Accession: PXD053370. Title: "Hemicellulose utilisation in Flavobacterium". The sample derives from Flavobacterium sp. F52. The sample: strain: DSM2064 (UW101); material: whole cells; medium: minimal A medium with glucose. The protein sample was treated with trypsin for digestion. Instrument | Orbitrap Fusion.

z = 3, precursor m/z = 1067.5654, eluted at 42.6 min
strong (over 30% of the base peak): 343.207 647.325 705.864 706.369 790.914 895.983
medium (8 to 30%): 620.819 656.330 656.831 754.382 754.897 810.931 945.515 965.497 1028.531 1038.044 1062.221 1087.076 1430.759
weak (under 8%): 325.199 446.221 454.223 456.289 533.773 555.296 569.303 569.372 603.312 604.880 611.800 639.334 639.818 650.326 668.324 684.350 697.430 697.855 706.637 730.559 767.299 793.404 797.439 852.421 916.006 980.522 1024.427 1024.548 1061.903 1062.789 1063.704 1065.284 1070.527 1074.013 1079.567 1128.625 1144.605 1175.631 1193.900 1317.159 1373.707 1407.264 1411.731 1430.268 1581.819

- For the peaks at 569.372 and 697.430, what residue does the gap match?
  The step is 128.058; glutamine (Q) has residue mass 128.059 and matches it.

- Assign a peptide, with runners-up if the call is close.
  #1 AYDKFNILTSSAVPLPIENVDTDQIIPAR (prob. 0.99)

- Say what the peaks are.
  895.983 = y16++ | 343.207 = y3 | 706.369 = b13++ isotope | 705.864 = b13++ | 790.914 = y14++ | 647.325 = b12-H2O++ | 754.382 = b14++ | 810.931 = b15++ | 945.515 = y17++ | 965.497 = b8 | 620.819 = b11++ | 656.330 = b12++ | 1087.076 = b20++ | 1028.531 = y9 | 697.430 = y6 | 916.006 = b17++ | 533.773 = b9++ | 980.522 = b18++ | 569.372 = y5 | 456.289 = y4 | 852.421 = b7 | 611.800 = b11-H2O++ | 668.324 = internal-PIENVD | 325.199 = y3-H2O | 555.296 = y10-H2O++ | 1024.548 = y19++

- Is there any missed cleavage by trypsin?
  Count: 1. Location: after K4.

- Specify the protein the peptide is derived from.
  3-isopropylmalate dehydratase (SAMN02927916_0628, A0ABY0L8E2, Flavobacterium anhuiense), residues 2 to 30; the same sequence is also encoded elsewhere (other genes: 1).